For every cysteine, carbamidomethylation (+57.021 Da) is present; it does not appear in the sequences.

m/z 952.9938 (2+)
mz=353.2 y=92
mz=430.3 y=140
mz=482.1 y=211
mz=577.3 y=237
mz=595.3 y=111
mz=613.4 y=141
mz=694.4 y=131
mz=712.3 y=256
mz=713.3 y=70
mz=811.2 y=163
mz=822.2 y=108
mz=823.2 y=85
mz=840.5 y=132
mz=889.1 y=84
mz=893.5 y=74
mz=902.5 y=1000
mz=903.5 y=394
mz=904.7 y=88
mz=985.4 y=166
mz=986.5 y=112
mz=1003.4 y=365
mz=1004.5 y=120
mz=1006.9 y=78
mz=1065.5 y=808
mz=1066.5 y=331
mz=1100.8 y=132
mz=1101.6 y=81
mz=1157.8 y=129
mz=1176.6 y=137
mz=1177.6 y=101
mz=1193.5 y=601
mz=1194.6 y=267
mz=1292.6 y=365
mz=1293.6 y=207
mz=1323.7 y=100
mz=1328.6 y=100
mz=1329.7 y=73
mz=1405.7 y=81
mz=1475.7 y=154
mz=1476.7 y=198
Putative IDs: {"ELQELVQYPVEFPWK": 0.99}
Elemental formula: C92H133N19O25 | Calculated monoisotopic mass: 1903.9720 Da | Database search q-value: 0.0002 | Residues whose order the peaks leave open: E1-E4, P9-E11, P13-K15
Matched peaks:
- b3-H2O, 353.2
- y3, 430.3
- b4-H2O, 482.1
- y4, 577.3
- b5-H2O, 595.3
- b5, 613.4
- b6-H2O, 694.4
- b6, 712.3
- b6 iso1, 713.3
- b7, 840.5
- y7, 902.5
- y7 iso1, 903.5
- b8-H2O, 985.4
- b8, 1003.4
- b8 iso1, 1004.5
- y8, 1065.5
- y8 iso1, 1066.5
- y9-NH3, 1176.6
- y9-NH3 iso1, 1177.6
- y9, 1193.5
- y9 iso1, 1194.6
- y10, 1292.6
- y10 iso1, 1293.6
- b11, 1328.6
- b11 iso1, 1329.7
- y11, 1405.7
- b12, 1475.7

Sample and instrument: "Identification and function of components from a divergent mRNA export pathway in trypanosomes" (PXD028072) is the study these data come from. This sample is of Trypanosoma cruzi Dm28c origin. Experimental condition: strain: Dm28c; genotype: wild type. Enzyme used for proteolysis: trypsin. The experiment used LTQ Orbitrap XL ETD as its mass spectrometer. MS2 resolution: low (0.5 m/z tolerance).